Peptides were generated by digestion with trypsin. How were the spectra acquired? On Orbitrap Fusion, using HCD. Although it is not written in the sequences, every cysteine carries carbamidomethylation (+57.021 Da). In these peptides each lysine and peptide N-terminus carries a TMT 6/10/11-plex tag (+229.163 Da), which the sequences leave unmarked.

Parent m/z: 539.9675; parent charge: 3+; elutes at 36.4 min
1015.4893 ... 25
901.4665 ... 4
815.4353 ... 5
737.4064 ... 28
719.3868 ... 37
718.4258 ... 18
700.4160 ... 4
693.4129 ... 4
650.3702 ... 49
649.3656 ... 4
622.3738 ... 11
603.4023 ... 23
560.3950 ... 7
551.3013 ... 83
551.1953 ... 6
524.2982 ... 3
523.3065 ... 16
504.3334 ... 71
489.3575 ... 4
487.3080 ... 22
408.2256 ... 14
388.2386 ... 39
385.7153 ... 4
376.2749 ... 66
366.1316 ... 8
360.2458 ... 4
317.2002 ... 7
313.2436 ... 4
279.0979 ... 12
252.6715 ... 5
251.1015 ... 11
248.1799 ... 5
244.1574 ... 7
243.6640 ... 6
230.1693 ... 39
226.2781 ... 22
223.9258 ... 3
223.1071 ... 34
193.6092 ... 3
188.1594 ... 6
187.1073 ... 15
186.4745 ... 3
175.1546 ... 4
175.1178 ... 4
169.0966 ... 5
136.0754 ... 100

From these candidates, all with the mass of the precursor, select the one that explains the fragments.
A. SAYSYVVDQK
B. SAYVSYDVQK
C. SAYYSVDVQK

Candidate B: SAYVSYDVQK.

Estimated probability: 0.99
Explained peaks: y1 376.2749, y2 504.3334, y2++ 252.6715, y3 603.4023, y4 718.4258, b1 317.2002, b2 388.2386, b3 551.3013, b4 650.3702, b5 737.4064, b7 1015.4893, y2-NH3 487.3080, y2-NH3++ 244.1574, y4-H2O 700.4160, b5-H2O 719.3868, a2 360.2458, a3 523.3065, a4 622.3738, int VS-H2O 169.0966, int VS 187.1073, int SY-CO 223.1071, int SY 251.1015, int YD 279.0979, int SYD 366.1316, imm Y 136.0754, whole tag 230.1693